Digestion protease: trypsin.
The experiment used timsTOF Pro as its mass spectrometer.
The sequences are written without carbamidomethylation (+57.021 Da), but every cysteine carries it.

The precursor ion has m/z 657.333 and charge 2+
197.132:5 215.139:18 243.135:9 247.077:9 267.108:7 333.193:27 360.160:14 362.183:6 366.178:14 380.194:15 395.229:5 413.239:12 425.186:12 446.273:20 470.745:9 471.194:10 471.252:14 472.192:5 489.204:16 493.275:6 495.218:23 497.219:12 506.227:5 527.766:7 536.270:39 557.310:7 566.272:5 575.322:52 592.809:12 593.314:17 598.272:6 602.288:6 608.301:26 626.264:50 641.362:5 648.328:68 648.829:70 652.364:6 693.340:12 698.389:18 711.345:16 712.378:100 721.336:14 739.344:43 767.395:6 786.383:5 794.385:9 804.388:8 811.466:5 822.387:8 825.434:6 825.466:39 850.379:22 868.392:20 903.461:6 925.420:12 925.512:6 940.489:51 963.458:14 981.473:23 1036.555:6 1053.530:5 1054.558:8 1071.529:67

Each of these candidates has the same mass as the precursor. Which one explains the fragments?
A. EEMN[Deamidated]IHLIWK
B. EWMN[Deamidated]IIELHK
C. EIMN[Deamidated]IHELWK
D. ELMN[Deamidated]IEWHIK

The peptide is EIMN[Deamidated]IHELWK (C). The b and y ions that match come to 5 for A, 1 for B, 17 for C and 11 for D.

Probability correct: 99%
Peak assignments:
ion	m/z
a2	215.139
b2	243.135
int(MN[Deamidated])	247.077
int(HE)	267.108
y2	333.193
int(IMN[Deamidated])	360.160
int(IHE-H2O)	362.183
int(N[Deamidated]IH)	366.178
int(IHE)	380.194
y6++	413.239
y3	446.273
y7++	470.745
b4-H2O	471.194
b4	489.204
int(IHEL)	493.275
int(N[Deamidated]IHE)	495.218
int(MN[Deamidated]IH)	497.219
y8++	536.270
y4-H2O	557.310
int(HELW)	566.272
y4	575.322
y9++	592.809
y9++ isotope	593.314
b5	602.288
p-H2O++	648.328
p-NH3++	648.829
y5	712.378
b6-H2O	721.336
b6	739.344
y6	825.466
b7-H2O	850.379
b7	868.392
y7	940.489
b8-H2O	963.458
b8	981.473
y8-H2O	1053.530
y8	1071.529